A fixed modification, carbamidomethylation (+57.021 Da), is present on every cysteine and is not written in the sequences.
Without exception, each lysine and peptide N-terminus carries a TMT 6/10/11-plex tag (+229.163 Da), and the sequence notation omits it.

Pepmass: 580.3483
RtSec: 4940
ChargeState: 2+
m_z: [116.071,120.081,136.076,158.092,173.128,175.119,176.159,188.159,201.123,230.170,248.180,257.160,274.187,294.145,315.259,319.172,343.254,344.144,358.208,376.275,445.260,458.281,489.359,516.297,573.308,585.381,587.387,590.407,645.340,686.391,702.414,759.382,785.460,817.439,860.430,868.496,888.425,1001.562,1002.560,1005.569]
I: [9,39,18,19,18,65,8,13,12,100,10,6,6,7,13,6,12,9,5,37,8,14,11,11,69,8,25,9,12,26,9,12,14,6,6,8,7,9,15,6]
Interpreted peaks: 175.119: y1+ +R; 274.187: y2+ +V; 587.387: y5+ +IVT; 702.414: y6+ +D; 817.439: y7+ +D; 343.254: b1+ +I; 458.281: b2+ +D; 573.308: b3+ +D; 686.391: b4+ +I; 785.460: b5+ +V; 158.092: y1-NH3+; 257.160: y2-NH3+; 358.208: y3-NH3+; 868.496: b6-H2O+; 315.259: a1+; 173.128: VT-CO internal; 201.123: VT internal; 344.144: DDI internal; 230.170: tag ion
Hits: {"IDDIVTVR": 0.99}
Mods: only the fixed ones
Chemical formula: C48[13C]4H91N12[15N]O16
Calculated monoisotopic mass: 1158.6811 Da
Cleavages seen: 7 of 7
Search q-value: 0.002
Measured neutral mass: 1158.682 Da
Order not shown by the fragments: none

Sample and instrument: Proteins were digested with trypsin. Acquisition details: instrument Q Exactive, fragmentation HCD.